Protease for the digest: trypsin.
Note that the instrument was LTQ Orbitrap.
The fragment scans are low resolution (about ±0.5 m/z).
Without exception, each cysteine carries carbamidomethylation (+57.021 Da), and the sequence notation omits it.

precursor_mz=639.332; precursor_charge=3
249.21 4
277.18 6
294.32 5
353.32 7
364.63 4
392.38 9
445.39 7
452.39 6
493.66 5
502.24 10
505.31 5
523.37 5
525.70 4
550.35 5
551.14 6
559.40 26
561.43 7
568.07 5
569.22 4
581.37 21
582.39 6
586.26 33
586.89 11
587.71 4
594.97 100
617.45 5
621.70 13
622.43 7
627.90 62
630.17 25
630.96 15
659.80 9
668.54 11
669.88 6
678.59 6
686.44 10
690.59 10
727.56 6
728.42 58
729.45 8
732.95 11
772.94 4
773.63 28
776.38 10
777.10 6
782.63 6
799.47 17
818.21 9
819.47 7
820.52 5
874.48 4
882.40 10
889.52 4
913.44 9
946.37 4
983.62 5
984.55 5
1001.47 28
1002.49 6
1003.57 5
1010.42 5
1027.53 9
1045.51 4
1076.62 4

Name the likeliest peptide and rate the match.
K[Label:13C(6)]DDPVTNLNNAFEVAEK[Label:13C(6)] (secure)

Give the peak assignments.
[(353.32, "y3"), (452.39, "y4"), (581.37, "y5"), (728.42, "y6"), (799.47, "y7"), (913.44, "y8"), (1027.53, "y9"), (627.90, "y11++"), (678.59, "y12++"), (561.43, "b5"), (889.52, "b8"), (502.24, "b9++"), (559.40, "b10++"), (594.97, "b11++"), (668.54, "b12++"), (732.95, "b13++"), (818.21, "b15++"), (773.63, "b14-H2O++"), (586.26, "b11-H2O++ or b11-NH3++"), (659.80, "b12-NH3++ or b12-H2O++"), (776.38, "b7 or y14++"), (882.40, "b16++ or y16-H2O++"), (582.39, "y5 13C"), (729.45, "y6 13C")]

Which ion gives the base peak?
The ion observed at m/z 594.97 is b11++. It represents the first 11 residues (KDDPVTNLNNA), charge 2+.

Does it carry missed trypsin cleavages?
Count: 0.